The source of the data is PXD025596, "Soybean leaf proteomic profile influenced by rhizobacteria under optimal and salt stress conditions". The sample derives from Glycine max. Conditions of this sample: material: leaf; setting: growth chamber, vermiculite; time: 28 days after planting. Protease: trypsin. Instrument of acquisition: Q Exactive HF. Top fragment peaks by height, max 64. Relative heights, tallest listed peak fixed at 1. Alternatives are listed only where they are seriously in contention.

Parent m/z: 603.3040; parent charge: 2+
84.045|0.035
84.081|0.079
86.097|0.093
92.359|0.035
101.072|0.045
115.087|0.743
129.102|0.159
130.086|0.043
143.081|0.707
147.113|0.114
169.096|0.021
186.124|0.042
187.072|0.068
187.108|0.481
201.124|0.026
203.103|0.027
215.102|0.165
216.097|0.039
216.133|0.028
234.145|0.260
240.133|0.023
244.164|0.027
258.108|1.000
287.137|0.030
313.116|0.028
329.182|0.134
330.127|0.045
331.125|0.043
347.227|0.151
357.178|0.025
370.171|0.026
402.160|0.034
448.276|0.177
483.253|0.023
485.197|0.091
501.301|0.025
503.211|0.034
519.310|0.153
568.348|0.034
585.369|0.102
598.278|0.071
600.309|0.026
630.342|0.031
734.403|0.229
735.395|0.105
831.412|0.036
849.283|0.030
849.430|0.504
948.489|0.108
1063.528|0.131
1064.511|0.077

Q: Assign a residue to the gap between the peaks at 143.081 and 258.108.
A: The separation is 115.027, consistent with aspartate (D) at residue mass 115.027.

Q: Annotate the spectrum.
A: 147.113 y1, 234.145 y2, 347.227 y3, 448.276 y4, 519.310 y5, 734.403 y7, 849.430 y8, 1063.528 y10, 143.081 b2, 258.108 b3, 357.178 b4, 129.102 y1-H2O, 130.086 y1-NH3, 216.133 y2-H2O, 501.301 y5-H2O, 630.342 y6-NH3, 831.412 y8-H2O, 115.087 a2, 329.182 a4, 187.072 int. AD, 187.108 int. DV-CO, 201.124 int. LS, 215.102 int. DV, 216.097 int. SQ, 287.137 int. SQA, 313.116 int. DSQ-H2O, 330.127 int. DVD, 331.125 int. DSQ, 402.160 int. DSQA, 84.045 Imm-Q-NH3, 84.081 Imm-K-NH3, 86.097 Imm-L/I, 101.072 Imm-Q

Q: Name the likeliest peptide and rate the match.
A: AADVDSQATLSK
Est. probability: 99%

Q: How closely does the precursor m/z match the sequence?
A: The calculated m/z comes out at 603.3040, for an error of -0.1 ppm.

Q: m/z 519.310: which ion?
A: The ion y5 accounts for m/z 519.310: the last 5 residues (ATLSK), charge 1+.

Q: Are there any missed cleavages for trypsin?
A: Count: 0.

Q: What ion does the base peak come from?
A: What appears at m/z 258.108 is b3, namely the first 3 residues (AAD), charge 1+.